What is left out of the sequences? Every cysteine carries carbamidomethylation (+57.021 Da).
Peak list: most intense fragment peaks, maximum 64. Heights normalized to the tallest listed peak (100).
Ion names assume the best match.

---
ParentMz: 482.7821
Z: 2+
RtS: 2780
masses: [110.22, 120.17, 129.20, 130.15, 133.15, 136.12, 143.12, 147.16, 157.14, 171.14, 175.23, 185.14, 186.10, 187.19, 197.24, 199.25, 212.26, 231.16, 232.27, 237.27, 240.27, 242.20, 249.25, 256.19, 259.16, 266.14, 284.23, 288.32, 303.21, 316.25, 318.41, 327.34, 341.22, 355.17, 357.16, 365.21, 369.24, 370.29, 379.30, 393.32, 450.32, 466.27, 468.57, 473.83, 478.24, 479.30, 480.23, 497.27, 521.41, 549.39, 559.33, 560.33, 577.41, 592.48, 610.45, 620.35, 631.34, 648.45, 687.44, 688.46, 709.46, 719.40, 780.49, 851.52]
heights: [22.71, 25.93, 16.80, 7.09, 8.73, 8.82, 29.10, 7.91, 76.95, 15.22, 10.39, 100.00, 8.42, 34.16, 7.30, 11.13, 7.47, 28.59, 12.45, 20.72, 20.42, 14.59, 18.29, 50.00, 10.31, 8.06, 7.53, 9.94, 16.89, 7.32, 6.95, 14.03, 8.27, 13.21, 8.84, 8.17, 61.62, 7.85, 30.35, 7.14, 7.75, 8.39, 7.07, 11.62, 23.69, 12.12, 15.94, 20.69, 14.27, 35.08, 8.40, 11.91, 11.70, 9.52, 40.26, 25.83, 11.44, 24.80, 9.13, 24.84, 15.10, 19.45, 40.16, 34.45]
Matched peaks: 133.15 -> y1 +N, 369.24 -> y3 +HV, 497.27 -> y4 +Q, 249.25 -> y4^2, 610.45 -> y5 +L, 709.46 -> y6 +V, 780.49 -> y7 +A, 851.52 -> y8 +A, 185.14 -> b2 +IA, 256.19 -> b3 +A, 480.23 -> y4-17, 450.32 -> b5-18, 157.14 -> a2, 355.17 -> b4 or y6^2, 473.83 -> precursor-18^2, 110.22 -> imm H, 370.29 -> y3 M+1
Top hit: IAAVLQHVN, probability 0.99
Intensity explained: 44% | Bonds covered: 7 of 8 | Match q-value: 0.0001

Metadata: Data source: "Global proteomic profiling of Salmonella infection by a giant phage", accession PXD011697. Conditions of this sample: organism: Salmonella enterica serovar Typhimurium; material: cells; medium: M9CA medium with glucose. Cleavage enzyme: trypsin. Data acquired on Orbitrap Fusion Lumos. Fragment masses are of low resolution, good to about 0.5 m/z.